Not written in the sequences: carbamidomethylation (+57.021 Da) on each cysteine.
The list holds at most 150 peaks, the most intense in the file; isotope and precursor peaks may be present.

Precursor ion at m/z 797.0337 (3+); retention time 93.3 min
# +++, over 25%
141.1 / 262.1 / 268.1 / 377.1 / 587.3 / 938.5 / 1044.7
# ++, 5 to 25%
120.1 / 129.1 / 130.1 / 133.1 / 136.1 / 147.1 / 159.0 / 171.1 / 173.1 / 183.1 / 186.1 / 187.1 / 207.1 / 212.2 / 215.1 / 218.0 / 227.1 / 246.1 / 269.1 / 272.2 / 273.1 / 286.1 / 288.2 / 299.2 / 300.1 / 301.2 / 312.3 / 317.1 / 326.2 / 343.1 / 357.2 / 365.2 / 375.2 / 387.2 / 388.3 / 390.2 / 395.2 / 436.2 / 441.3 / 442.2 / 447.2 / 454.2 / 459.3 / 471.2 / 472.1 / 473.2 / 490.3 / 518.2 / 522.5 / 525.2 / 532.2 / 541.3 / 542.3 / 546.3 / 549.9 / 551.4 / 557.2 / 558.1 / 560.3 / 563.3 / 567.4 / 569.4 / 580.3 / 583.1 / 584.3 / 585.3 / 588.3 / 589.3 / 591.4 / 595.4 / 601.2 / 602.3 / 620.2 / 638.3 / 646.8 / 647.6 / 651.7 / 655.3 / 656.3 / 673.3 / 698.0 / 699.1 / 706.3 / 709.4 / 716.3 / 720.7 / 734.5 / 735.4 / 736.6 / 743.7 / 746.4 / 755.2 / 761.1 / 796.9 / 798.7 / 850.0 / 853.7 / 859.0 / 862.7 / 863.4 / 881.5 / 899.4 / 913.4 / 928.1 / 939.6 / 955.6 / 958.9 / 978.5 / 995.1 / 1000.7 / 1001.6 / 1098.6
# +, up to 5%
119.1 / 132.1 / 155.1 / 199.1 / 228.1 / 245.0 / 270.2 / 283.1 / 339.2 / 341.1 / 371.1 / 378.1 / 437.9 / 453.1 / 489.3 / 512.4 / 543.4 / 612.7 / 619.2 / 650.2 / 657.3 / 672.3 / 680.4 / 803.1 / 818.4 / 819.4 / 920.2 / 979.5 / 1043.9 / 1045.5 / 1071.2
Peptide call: ATIANMAPEYGATCGFFPIDDK - 99%
Molecular formula: C106H157N25O34S2 | Error: +1.1 ppm | Cleavages seen: 16 of 21 | Neutral mass: 2388.079 Da
Labelled peaks:
147.1,y1
262.1,y2
377.1,y3
490.3,y4
587.3,y5
734.5,y6
881.5,y7
938.5,y8
1098.6,y9
549.9,y9(2+)
859.0,y15(2+)
173.1,b2
286.1,b3
357.2,b4
471.2,b5
673.3,b7
899.4,b9
560.3,b11(2+)
646.8,b13(2+)
129.1,y1-H2O
130.1,y1-NH3
716.3,y6-H2O
863.4,y7-H2O
155.1,b2-H2O
339.2,b4-H2O
454.2,b5-NH3
584.3,b6-H2O
585.3,b6-NH3
656.3,b7-NH3
655.3,b7-H2O or y12-H2O(2+)
120.1,immonium F
136.1,immonium Y
378.1,y3 iso1
588.3,y5 iso1
657.3,b7-NH3 iso1
735.4,y6 iso1
939.6,y8 iso1

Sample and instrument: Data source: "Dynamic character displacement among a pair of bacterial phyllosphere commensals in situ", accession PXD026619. Organisms in this study: Rhizobium sp. Leaf68 and Sphingomonas sp. Leaf257. Protease used: trypsin. Spectra were recorded on Orbitrap Fusion using HCD fragmentation. Fragment tolerance: 0.5 m/z.